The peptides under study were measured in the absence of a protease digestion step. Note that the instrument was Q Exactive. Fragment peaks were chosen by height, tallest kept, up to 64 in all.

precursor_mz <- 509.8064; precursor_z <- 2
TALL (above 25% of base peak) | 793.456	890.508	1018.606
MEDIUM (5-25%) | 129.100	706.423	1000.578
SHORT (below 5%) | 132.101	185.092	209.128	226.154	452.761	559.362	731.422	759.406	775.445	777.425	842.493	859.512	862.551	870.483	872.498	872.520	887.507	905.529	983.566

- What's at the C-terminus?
  L/I, that is, leucine or isoleucine.

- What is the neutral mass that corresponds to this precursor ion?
  The value is 1017.598 Da, the product of (m/z − 1.00728) and 2.

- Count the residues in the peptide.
  9 residues.

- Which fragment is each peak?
  y1 132.10 | internal PS 185.09 | b2-NH3 209.13 | b2 226.15 | y6 706.42 | y7-H2O 775.45 | y7 793.46 | a8 859.51 | b8-NH3 870.48 | y8-H2O 872.50 | b8 887.51 | y8 890.51 | precursor 1018.61

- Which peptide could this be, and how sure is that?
  1) KPSFARTVL | firm

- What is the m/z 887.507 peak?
  m/z: 887.507 | Ion: b8 | Description: the first 8 residues (KPSFARTV), charge 1+

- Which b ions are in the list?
  b2 and b8.

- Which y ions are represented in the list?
  y1, y6, y7 and y8.